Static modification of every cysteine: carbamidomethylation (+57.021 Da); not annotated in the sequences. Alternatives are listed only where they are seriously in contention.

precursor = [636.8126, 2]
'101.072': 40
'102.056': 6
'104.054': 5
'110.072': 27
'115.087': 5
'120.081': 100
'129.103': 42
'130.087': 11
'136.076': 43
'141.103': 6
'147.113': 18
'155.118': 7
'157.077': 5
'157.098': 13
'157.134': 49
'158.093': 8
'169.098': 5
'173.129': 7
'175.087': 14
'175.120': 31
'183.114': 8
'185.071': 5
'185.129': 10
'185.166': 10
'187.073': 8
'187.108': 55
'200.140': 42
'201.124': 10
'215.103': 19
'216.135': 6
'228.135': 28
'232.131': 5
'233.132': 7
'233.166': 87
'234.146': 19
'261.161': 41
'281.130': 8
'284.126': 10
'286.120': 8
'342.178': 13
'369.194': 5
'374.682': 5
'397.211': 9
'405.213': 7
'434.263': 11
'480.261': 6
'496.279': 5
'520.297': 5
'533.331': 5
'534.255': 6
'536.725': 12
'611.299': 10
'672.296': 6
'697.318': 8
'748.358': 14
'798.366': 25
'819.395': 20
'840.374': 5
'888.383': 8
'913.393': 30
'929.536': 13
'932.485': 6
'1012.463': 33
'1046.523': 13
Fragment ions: y1 at 175.120, y3 at 405.213, y4 at 534.255, y5 at 697.318, y6 at 798.366, y7 at 913.393, y8 at 1012.463, b2 at 261.161, y1-NH3 at 158.093, a2 at 233.166, E immonium at 102.056, F immonium at 120.081, Y immonium at 136.076
First choice: FLVDTYETER
Confidence: high, 99%
Runners-up: none
Formula: C57H85N13O20
Precursor error: +5.7 ppm
Backbone bonds with an ion: 7 of 9
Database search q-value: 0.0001
Another precursor seems to contribute: NINIAHMTFGR (2+, m/z 637.33): b2 at 228.135, b3 at 342.178, y4 at 480.261, y5 at 611.299, y6 at 748.358, y7 at 819.395, y8 at 932.485, y9 at 1046.523

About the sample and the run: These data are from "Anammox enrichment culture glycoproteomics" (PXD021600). Species in the dataset: Candidatus Kuenenia stuttgartensis and Candidatus Brocadia sapporoensis. Bead-beating lysis, TCA precipitation, reduction/alkylation, trypsin digestion, HLB desalting, optional ZIC glycopeptide enrichment or in-gel digestion; nanoLC C18 on Q Exactive Plus, DDA top10 (MS2 17K or 140K resolution). Sample details: material: enrichment culture biomass. Proteolysis was carried out with trypsin. How were the ions fragmented? By HCD.